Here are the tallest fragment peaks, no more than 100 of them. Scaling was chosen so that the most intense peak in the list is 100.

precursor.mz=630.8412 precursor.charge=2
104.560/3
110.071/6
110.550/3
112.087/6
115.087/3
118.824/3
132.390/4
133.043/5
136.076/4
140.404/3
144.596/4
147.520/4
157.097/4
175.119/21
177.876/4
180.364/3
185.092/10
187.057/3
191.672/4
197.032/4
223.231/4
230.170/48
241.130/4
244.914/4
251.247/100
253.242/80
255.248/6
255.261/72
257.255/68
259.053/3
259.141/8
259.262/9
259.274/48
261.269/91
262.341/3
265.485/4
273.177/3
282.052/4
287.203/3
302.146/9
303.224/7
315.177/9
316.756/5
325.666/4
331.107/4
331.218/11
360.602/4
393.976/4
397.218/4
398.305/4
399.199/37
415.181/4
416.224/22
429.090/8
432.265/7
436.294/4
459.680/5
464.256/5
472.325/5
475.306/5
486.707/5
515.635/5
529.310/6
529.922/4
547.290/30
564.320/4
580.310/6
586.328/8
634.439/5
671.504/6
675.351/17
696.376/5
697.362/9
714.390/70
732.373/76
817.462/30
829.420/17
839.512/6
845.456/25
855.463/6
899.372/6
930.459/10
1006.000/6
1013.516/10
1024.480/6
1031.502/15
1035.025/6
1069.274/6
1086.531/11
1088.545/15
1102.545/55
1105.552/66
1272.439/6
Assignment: (+229.16)-TTDQGIPSGR
Match probability: 0.99
Mods: a TMT 6/10/11-plex tag on the N-terminus | Molecular formula: C49[13C]4H90N15[15N]O19 | Theoretical neutral mass: 1259.6673 Da | Error: +0.5 ppm | Matched intensity: 34% | Backbone bonds with an ion: 7 of 9 | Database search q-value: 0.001 | Residues the ladder does not order: P7-G9
Labelled peaks:
| m/z | ion |
|---|---|
| 175.119 | y1 |
| 416.224 | y4 |
| 529.310 | y5 |
| 586.328 | y6 |
| 714.390 | y7 |
| 829.420 | y8 |
| 930.459 | y9 |
| 331.218 | b1 |
| 432.265 | b2 |
| 547.290 | b3 |
| 675.351 | b4 |
| 732.373 | b5 |
| 845.456 | b6 |
| 302.146 | y3-NH3 |
| 399.199 | y4-NH3 |
| 696.376 | y7-H2O |
| 697.362 | y7-NH3 |
| 303.224 | a1 |
| 817.462 | a6 |
| 112.087 | immonium R-NH3 |
| 230.170 | whole tag |

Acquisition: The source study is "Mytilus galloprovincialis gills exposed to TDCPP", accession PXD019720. Source species: Mytilus galloprovincialis. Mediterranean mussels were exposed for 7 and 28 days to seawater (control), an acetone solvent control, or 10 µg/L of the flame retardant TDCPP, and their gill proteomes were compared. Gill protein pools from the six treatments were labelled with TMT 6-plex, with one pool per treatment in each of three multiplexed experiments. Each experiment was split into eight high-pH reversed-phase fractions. The enzyme used for digestion was trypsin. Spectrometer: LTQ Orbitrap Elite.